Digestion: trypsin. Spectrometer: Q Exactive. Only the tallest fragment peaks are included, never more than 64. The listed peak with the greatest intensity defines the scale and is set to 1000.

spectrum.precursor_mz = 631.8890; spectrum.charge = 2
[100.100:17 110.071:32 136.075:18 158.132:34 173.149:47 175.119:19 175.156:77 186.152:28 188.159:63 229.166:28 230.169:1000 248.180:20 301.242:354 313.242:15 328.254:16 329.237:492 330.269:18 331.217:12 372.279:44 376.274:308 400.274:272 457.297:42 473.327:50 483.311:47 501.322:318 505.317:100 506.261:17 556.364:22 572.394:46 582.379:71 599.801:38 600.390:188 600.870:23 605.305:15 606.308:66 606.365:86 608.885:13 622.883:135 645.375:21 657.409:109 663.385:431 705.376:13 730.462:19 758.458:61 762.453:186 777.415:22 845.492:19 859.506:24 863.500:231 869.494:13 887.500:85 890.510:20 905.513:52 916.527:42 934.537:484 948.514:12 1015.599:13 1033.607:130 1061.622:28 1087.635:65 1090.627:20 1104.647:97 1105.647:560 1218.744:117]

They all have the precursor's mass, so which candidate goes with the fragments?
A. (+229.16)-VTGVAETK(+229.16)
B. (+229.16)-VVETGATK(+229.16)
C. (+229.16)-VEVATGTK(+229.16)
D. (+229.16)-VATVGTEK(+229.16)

Select D ((+229.16)-VATVGTEK(+229.16)). Ion types: b and y; matched: 6 for A, 4 for B, 4 for C and 14 for D.

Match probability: 99%
Ion assignments: whole tag (230.17) | b1 (329.24) | y7 (934.54) | y4 (663.39) | a1 (301.24) | b3 (501.32) | y1 (376.27) | b2 (400.27) | y6 (863.50) | b4 (600.39) | y5 (762.45) | parent-18(2+) (622.88) | b5 (657.41) | y2 (505.32) | y3 (606.37) | b7 (887.50) | b4-18 (582.38) | b6 (758.46) | a3 (473.33) | b3-18 (483.31) | a4 (572.39) | a2 (372.28) | y7-18 (916.53) | a7 (859.51) | y4-18 (645.38) | a6 (730.46) | y6-18 (845.49) | b7-18 (869.49)